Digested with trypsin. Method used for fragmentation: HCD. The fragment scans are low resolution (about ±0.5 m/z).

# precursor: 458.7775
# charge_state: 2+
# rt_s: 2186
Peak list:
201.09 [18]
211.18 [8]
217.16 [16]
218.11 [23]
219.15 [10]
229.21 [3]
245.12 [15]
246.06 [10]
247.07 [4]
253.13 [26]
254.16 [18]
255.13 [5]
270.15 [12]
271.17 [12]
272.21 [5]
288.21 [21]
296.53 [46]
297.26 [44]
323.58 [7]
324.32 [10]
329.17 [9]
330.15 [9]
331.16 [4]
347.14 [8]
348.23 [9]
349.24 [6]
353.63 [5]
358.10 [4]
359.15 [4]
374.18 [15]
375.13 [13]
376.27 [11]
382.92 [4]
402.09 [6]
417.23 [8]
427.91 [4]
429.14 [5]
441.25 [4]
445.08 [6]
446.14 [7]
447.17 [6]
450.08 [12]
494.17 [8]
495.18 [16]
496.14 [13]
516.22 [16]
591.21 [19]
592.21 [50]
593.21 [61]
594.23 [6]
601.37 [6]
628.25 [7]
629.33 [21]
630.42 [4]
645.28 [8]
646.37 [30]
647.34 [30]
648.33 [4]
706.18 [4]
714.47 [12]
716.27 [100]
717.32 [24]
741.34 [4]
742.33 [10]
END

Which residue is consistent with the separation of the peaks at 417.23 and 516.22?
The step is 98.99; valine (V) has residue mass 99.07 and matches it.

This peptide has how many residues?
Its length is 8 residues.

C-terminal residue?
Arginine, symbol R.

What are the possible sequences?
1) TVSLVEIR (almost certain)

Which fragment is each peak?
417.23 (y3 +EIR), 516.22 (y4 +V), 716.27 (y6 +SL), 201.09 (b2 +TV), 742.33 (b7), 271.17 (y2-NH3), 270.15 (b3-H2O or y2-H2O), 288.21 (y2 or b3), 629.33 (y5 or b6), 717.32 (y6+i)

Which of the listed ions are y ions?
y3, y4 and y6.

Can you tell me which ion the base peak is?
It is y6 at m/z 716.27: the last 6 residues (SLVEIR), charge 1+.